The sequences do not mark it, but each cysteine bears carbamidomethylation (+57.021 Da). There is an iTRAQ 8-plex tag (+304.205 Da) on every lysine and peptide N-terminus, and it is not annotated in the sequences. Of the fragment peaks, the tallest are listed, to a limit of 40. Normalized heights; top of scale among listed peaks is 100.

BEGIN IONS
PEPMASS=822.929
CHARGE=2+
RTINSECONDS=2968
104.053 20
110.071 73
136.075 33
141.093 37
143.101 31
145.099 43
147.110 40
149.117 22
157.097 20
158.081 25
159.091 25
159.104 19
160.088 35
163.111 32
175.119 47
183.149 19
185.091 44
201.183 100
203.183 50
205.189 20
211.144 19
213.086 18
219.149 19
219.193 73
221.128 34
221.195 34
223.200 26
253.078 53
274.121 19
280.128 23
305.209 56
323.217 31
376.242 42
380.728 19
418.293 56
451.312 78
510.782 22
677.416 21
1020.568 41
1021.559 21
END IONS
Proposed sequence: TGTLTQNIMTFN
Confidence: 55%
Runners-up: none in contention
Fragment matches: 280.13 = y2; 677.42 = b4; 1020.57 = b7; 104.05 = imm. M

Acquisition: The sample originates from Penaeus vannamei. Hepatopancreas protein extraction, iTRAQ labelling of pooled subgroups (3 per group), LC-MS/MS on a Q Exactive HF. The sample: material: hepatopancreas; treatment: white spot syndrome virus infection; time: 12 h post infection. enzyme=trypsin. The data come from Q Exactive HF.